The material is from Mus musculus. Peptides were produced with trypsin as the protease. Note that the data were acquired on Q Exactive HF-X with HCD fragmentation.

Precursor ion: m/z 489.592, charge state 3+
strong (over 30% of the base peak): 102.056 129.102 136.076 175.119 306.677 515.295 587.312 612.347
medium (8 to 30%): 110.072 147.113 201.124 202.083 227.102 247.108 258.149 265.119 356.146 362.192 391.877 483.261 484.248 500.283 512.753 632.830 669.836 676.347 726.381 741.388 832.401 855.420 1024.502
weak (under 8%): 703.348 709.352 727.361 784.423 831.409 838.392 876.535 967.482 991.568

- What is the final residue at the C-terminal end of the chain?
  Residue: arginine (R).

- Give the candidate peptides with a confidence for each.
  {"KSNLGPEEPPKDR": "99%"}

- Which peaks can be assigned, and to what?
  {"175.119": "y1", "515.295": "y4", "258.149": "y4^2", "612.347": "y5", "306.677": "y5^2", "741.388": "y6", "967.482": "y8", "484.248": "y8^2", "1024.502": "y9", "512.753": "y9^2", "669.836": "y12^2", "500.283": "b5", "726.381": "b7", "855.420": "b8", "362.192": "y6-H2O^2", "483.261": "b5-NH3", "709.352": "b7-NH3", "838.392": "b8-NH3", "202.083": "internal SN", "227.102": "internal PE", "356.146": "internal PEE", "102.056": "imm E"}

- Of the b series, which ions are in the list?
  b5, b7 and b8.